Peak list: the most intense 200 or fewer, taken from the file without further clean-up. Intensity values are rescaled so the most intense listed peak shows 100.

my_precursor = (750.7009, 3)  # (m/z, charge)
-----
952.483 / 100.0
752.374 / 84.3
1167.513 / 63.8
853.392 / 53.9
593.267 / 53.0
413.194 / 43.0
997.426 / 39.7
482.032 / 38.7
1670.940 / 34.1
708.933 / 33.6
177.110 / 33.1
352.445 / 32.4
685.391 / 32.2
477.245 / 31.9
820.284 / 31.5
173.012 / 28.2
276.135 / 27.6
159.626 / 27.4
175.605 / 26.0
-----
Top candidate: TGYRDPYSGSTISLFQAMQK 0.90
Modified residues: none
Formula: C99H152N26O32S
Theoretical neutral mass: 2249.0787 Da
Precursor mass error: +1.0 ppm
Matched intensity: 56%
Cleavages seen: 6 of 19
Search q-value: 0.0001
Source protein: Plectin (PLEC, Q15149)
Peak identities: y4 = 477.25 | y6 +FQ = 752.37 | y8 +SL = 952.48 | b5 = 593.27 | b7 +PY = 853.39 | b9 +SG = 997.43 | b11-H2O = 1167.51 | int FQ = 276.14

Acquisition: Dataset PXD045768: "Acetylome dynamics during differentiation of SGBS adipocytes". The sample under study is from Homo sapiens. Conditions of this sample: strain: SGBS; material: differentiating adipocytes (cells); treatment: adipogenic differentiation; extract: acetyl-lysine immunoaffinity enriched peptides. Proteins were subjected to digestion with trypsin. Analysis was carried out on Q Exactive HF.